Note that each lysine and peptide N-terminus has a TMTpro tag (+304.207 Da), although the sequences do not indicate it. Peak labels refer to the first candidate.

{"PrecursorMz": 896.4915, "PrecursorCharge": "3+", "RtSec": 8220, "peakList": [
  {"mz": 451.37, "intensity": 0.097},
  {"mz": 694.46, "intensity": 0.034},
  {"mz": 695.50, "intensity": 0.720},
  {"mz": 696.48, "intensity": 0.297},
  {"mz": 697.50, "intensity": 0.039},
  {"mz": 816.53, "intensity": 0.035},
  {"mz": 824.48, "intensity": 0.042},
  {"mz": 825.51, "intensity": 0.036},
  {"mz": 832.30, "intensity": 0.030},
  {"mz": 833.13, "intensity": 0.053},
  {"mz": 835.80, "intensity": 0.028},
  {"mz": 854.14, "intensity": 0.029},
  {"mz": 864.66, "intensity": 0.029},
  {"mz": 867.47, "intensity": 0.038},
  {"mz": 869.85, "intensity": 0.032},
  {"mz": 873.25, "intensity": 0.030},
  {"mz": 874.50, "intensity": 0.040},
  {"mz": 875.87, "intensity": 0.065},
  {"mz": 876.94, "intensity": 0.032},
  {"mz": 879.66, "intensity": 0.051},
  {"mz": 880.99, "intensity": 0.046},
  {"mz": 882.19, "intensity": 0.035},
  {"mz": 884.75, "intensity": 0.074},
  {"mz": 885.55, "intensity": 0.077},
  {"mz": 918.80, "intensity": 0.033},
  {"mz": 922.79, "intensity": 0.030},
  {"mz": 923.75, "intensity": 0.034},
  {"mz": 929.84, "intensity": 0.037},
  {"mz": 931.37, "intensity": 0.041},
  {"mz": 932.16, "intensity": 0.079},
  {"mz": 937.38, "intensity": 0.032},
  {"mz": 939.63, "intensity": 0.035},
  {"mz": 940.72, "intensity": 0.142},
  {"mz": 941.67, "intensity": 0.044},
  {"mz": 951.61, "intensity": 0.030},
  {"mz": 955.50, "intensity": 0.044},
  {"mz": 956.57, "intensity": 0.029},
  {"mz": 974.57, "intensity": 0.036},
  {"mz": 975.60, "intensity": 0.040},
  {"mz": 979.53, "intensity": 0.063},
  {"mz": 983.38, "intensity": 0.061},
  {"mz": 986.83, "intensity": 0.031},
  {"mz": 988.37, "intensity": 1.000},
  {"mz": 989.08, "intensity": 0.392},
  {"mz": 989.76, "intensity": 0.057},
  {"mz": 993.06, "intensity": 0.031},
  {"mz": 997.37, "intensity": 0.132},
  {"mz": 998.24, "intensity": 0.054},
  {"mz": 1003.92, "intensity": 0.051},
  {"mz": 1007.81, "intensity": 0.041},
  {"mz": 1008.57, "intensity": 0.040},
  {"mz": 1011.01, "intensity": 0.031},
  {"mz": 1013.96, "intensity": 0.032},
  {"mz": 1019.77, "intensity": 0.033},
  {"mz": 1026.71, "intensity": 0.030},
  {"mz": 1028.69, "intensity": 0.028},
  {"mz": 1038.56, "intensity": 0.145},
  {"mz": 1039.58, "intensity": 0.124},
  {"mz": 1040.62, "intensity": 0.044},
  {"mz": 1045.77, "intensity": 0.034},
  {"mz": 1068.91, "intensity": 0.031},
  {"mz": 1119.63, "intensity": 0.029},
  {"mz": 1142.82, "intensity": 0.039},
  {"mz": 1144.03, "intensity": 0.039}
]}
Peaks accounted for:
- 451.37: y1 +K
- 695.50: y3 +PF
- 1038.56: b6
- 940.72: b14++
- 988.37: b15-H2O++
- 997.37: b15++ or y15-H2O++
- 696.48: y3 M+1
Proposed sequence: QFPDFVPVDVNTDTIPFK - weak

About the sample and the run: Source organism: Homo sapiens. Experimental condition: strain: HEK293T; material: cultured cells; extract: AHA-labelled newly synthesized proteins, streptavidin enrichment. The enzyme used for digestion was trypsin. Run on Orbitrap Fusion Lumos, fragmented with CID. Low-resolution MS/MS; allow 0.5 m/z on fragment masses.